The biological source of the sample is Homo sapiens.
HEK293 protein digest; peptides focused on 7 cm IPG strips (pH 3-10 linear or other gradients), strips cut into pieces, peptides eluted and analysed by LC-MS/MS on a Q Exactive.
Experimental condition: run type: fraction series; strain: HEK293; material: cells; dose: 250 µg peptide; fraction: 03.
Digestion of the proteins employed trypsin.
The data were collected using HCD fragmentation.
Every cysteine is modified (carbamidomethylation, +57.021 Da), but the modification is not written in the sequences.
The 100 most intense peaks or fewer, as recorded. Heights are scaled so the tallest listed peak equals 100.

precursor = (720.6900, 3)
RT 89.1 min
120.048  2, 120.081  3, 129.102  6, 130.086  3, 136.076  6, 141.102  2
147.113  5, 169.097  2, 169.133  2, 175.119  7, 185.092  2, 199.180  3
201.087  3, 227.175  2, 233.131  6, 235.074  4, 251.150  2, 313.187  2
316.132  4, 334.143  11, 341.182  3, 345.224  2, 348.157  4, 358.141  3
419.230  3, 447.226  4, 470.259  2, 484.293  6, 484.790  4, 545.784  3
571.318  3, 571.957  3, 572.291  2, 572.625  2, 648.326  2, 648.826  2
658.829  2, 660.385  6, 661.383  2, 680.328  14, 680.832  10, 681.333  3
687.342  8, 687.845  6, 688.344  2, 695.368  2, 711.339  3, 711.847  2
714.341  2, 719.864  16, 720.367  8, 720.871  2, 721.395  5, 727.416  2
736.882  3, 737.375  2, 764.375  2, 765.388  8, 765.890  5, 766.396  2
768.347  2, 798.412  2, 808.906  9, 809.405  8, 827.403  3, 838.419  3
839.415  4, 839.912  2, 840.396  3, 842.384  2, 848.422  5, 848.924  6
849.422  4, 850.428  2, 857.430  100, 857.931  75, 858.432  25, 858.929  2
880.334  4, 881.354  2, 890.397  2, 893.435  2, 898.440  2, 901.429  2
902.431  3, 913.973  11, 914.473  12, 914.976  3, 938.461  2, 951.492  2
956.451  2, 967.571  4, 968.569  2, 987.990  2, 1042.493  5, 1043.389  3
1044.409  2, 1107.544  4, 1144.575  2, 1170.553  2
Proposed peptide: VSM(ox)LPSGVGPEYAERPEVAR (99%)
Molecular formula: C93H150N26O31S
Share of listed intensity explained: 63%
From protein: Rho guanine nucleotide exchange factor 18 (ARHGEF18, Q6ZSZ5)
Residues the ladder does not order: V1-M3, P10-E11, Y12-E14, P16-E17, V18-A19
Marked peaks: 175.119 = y1 +R, 345.224 = y3 +VA, 571.318 = y5 +PE, 727.416 = y6 +R, 545.784 = y9 2+ +YAE, 658.829 = y11 2+ +PE, 687.342 = y12 2+ +G, 736.882 = y13 2+ +V, 765.388 = y14 2+ +G, 808.906 = y15 2+ +S, 857.430 = y16 2+ +P, 913.973 = y17 2+ +L, 334.143 = b3 +VSM(ox), 447.226 = b4 +L, 848.422 = y16-H2O 2+, 848.924 = y16-NH3 2+, 169.097 = b2-H2O, 316.132 = b3-H2O, 419.230 = a4, 185.092 = PS internal, 201.087 = AE internal, 235.074 = SM(ox) internal, 341.182 = PSGV internal, 348.157 = SM(ox)L internal, 136.076 = imm. Y, 687.845 = y12 2+ M+1, 688.344 = y12 2+ M+2, 765.890 = y14 2+ M+1, 766.396 = y14 2+ M+2, 809.405 = y15 2+ M+1, 849.422 = y16-NH3 2+ M+1, 857.931 = y16 2+ M+1, 858.432 = y16 2+ M+2, 858.929 = y16 2+ M+3, 914.473 = y17 2+ M+1, 914.976 = y17 2+ M+2